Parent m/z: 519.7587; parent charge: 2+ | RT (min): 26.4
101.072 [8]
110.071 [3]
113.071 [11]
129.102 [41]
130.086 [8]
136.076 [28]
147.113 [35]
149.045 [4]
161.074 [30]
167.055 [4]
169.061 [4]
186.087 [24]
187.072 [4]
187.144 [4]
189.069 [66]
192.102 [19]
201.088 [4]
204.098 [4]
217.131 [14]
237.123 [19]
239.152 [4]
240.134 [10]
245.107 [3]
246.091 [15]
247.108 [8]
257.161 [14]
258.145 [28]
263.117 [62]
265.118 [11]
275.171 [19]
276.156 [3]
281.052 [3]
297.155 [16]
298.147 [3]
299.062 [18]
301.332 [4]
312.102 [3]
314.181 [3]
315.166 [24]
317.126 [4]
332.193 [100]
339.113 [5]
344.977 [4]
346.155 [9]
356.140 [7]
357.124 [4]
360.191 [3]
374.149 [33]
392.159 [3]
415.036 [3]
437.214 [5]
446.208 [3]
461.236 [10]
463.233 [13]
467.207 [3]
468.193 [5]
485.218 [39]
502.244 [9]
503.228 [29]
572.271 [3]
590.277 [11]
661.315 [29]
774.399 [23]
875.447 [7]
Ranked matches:
* YTIAEGQEK	99%
Modifications: none
Share of listed intensity explained: 29%
Protein: Glutaminase kidney isoform, mitochondrial (Gls, D3Z7P3)
Location: 150-158
Taxon: Mus musculus
Observed mass: 1037.503 Da
Specificity: one end was not made by the enzyme
Fragment annotation: 147.113 is y1 +K, 276.156 is y2 +E, 461.236 is y4 +GQ, 590.277 is y5 +E, 661.315 is y6 +A, 774.399 is y7 +I, 875.447 is y8 +T, 265.118 is b2 +YT, 129.102 is y1-H2O, 130.086 is y1-NH3, 258.145 is y2-H2O, 572.271 is y5-H2O, 247.108 is b2-H2O, 360.191 is b3-H2O, 237.123 is a2, 101.072 is Imm-Q, 136.076 is Imm-Y

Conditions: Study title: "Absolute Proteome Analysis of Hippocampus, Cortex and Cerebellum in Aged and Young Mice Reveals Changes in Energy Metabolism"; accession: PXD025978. Taxonomy: Mus musculus. Recorded for this sample: strain: C57BL/10J; extract: SDS lysate, MED FASP LysC and trypsin digest. Proteins were digested with trypsin. Peptides were fragmented with HCD and the spectra were recorded on Q Exactive HF.